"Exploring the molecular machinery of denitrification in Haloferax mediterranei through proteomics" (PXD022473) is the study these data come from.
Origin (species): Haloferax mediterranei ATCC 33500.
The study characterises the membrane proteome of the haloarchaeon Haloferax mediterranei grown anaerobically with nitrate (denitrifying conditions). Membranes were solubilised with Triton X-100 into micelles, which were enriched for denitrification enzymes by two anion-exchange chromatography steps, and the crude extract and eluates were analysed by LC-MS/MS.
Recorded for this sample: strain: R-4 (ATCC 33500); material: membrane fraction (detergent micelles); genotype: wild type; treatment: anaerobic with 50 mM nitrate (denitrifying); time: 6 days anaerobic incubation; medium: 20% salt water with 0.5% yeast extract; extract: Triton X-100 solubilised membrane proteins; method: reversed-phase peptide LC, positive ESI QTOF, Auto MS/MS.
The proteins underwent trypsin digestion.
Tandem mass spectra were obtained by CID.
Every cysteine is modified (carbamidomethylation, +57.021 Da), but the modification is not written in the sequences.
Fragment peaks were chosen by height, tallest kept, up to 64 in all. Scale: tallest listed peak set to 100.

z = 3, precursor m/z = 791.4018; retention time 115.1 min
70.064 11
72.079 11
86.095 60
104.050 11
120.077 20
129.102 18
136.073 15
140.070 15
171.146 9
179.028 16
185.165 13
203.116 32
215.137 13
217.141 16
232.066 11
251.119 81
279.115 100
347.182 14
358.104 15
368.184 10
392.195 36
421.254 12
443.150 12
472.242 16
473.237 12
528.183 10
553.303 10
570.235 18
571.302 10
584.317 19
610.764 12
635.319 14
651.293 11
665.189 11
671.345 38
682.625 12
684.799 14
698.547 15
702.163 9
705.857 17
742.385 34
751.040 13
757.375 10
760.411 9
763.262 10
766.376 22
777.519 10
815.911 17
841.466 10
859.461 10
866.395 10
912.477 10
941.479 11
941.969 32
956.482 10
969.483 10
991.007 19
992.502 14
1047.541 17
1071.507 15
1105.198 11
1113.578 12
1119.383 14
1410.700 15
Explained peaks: 421.254 is y3 +VFR, 584.317 is y4 +Y, 671.345 is y5 +S, 742.385 is y6 +A, 841.466 is y7 +V, 956.482 is y8 +N[+0.9840], 1071.507 is y9 +D, 1410.700 is y12 +PEL, 705.857 is y12^2, 941.479 is y16^2, 991.007 is y17^2 +V, 1047.541 is y18^2 +L, 279.115 is b2 +FM, 392.195 is b3 +L, 766.376 is b13^2, 815.911 is b14^2 +V, 473.237 is b8-17^2, 757.375 is b13-18^2, 251.119 is a2, 472.242 is internal DDKL, 70.064 is imm. P, 72.079 is imm. V, 86.095 is imm. L/I, 104.050 is imm. M, 136.073 is imm. Y
Putative peptide: FMLVDDKLPELDN[+0.9840]VASYVFR
Conf.: 99%
Calculated monoisotopic mass: 2371.1770 Da; Precursor error: +2.8 ppm; Matched intensity: 54%; Bonds covered: 11 of 19; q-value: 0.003; Protein: ABC transporter (HFX_1477, I3R4M5); Measured neutral mass: 2371.184 Da